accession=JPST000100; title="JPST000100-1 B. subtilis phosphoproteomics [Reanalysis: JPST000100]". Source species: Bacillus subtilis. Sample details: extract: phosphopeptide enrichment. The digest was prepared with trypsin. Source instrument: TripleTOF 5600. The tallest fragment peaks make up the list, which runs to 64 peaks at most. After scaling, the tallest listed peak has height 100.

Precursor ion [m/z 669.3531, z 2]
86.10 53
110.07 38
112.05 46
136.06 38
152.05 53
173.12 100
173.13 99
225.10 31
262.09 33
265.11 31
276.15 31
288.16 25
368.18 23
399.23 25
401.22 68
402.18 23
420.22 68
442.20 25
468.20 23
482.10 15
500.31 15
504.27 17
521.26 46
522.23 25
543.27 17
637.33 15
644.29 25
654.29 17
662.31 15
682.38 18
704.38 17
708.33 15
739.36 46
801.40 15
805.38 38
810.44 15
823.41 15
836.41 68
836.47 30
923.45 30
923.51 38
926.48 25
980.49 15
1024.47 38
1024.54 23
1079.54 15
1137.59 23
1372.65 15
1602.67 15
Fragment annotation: 420.22: y4; 521.26: y5; 739.36: y7; 836.41: y8; 923.45: y9; 1024.47: y10; 1137.59: y11; 173.13: a2; 86.10: Imm-L/I
Best candidate: TVITSPAFTGSEK
Est. probability: 0.99
Matched intensity: 30% | Bond coverage: 7 of 12 | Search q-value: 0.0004 | Taxon: Bacillus subtilis | Observed mass: 1336.692 Da